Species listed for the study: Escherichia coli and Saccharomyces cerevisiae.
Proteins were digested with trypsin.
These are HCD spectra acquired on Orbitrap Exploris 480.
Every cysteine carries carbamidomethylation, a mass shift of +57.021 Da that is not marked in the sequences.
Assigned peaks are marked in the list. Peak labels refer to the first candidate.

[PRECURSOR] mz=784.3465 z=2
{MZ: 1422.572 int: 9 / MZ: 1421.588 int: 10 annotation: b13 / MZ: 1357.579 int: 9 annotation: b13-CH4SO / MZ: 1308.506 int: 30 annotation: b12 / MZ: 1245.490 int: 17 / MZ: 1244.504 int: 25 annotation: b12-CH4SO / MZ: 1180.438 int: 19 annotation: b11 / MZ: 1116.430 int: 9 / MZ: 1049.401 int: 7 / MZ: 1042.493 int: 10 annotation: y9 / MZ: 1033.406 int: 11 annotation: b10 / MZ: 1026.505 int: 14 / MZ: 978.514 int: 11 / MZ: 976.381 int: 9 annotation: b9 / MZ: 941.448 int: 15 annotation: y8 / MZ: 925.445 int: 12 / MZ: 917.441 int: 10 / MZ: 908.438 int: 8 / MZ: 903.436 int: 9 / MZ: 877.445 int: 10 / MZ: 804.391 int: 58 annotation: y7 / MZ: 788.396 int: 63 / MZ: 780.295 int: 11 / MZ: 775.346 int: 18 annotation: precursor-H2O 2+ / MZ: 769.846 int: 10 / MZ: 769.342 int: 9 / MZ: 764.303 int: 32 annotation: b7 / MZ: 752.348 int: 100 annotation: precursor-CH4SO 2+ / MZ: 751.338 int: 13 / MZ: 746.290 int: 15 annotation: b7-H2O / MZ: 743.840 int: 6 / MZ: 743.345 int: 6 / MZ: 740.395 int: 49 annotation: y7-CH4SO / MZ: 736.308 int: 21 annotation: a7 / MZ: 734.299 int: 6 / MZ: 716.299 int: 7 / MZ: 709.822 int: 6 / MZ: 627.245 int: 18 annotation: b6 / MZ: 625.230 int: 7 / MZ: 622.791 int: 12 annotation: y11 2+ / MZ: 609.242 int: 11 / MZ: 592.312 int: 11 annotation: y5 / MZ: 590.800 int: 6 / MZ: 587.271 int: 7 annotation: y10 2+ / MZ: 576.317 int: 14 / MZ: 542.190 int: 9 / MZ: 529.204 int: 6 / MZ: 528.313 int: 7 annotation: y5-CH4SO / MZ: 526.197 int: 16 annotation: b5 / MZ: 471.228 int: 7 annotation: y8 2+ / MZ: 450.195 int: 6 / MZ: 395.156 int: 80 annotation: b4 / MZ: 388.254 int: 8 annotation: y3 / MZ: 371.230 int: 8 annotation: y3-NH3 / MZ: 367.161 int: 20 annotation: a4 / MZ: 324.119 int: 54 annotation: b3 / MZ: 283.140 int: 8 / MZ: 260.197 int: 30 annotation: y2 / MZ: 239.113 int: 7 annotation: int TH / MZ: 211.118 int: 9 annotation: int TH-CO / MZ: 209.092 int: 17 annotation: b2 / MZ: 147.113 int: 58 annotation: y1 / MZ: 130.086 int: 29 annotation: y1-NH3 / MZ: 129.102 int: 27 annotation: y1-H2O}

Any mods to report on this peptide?
Yes, the following: cyclisation to pyroglutamate on the N-terminus and oxidation on M11.

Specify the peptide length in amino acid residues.
14 residues long.

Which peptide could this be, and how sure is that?
(pyro)-QPDAMTHPDGM(ox)QIK, 0.98

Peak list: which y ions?
y1, y2, y3, y5, y7, y8, y9, y10 and y11.